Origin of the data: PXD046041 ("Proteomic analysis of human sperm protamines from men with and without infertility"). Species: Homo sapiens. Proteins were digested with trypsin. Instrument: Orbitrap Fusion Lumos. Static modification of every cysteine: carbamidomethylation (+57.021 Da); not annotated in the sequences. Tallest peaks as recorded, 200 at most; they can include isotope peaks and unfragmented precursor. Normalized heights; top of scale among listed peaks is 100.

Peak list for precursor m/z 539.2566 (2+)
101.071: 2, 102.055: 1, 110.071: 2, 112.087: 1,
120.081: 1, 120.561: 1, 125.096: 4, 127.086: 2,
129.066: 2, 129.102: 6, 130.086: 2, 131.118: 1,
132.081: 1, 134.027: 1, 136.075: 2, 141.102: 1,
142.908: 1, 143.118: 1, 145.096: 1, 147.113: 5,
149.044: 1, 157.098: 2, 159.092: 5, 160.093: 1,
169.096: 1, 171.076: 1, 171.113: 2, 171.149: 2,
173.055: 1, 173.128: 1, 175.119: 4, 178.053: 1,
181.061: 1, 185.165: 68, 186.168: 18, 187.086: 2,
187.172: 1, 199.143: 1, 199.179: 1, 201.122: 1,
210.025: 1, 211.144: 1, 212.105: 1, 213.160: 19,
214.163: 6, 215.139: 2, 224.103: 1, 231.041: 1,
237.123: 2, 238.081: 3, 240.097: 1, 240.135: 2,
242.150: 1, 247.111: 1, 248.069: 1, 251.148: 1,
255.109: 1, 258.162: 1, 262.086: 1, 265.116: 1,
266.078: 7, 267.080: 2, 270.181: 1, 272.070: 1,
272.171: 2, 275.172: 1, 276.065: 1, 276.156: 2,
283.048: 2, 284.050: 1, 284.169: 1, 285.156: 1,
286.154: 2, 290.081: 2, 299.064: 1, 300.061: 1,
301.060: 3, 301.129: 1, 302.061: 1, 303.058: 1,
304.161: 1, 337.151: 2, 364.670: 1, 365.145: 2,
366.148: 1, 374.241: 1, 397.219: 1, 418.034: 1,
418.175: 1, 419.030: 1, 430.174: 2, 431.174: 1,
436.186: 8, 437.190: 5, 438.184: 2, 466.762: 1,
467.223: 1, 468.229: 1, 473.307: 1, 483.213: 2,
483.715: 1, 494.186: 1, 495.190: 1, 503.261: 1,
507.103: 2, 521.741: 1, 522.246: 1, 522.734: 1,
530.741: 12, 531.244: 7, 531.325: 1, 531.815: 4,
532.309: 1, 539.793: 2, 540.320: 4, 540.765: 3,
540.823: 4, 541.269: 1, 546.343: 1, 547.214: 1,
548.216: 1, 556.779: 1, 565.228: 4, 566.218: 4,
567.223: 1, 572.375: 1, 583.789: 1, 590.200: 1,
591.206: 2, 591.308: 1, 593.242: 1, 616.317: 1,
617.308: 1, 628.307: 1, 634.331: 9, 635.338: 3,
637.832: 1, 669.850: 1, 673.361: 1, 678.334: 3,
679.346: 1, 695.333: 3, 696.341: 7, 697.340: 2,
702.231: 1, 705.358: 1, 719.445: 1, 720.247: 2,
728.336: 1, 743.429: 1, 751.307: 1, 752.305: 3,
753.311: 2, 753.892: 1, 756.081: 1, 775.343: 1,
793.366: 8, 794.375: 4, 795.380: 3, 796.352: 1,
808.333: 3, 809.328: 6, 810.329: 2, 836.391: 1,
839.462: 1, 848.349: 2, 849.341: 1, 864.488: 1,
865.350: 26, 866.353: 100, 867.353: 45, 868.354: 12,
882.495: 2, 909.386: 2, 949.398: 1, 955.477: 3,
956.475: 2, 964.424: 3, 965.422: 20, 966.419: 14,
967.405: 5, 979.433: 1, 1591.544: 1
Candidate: IVGGWECEK
Estimated probability: 99%
Also possible: none in contention
PTMs: only the fixed ones
Molecular formula: C47H72N12O15S
Monoisotopic mass: 1076.4961 Da
Precursor mass error: +2.4 ppm
Order not fixed by the main ion series: none
Assigned peaks: 185.165 = a2 | 865.350 = y7 | 213.160 = b2 | 186.168 = a2 M+1 | 530.741 = precursor-17^2 | 436.186 = y3 | 531.244 = precursor-17^2 M+1 | 129.102 = y1-18 | 214.163 = b2 M+1 | 159.092 = W immonium | 437.190 = y3 M+1 | 147.113 = y1 | 565.228 = y4 | 964.424 = y8 | 808.333 = y6 | 430.174 = internal-GGWE | 276.156 = y2 | 130.086 = y1-17 | 270.181 = b3 | 418.175 = y3-18 | 431.174 = internal-GGWE M+1 | 751.307 = y5 | 187.172 = a2 M+2 | 547.214 = y4-18 | 102.055 = E immonium | 301.129 = internal-GGW | 160.093 = W immonium M+1
Probable co-eluting peptide: GASGSFVVVQK (2+), giving 129.066 = b2 | 275.172 = y2 | 374.241 = y3 | 473.307 = y4 | 572.375 = y5 | 705.358 = b8 | 719.445 = y6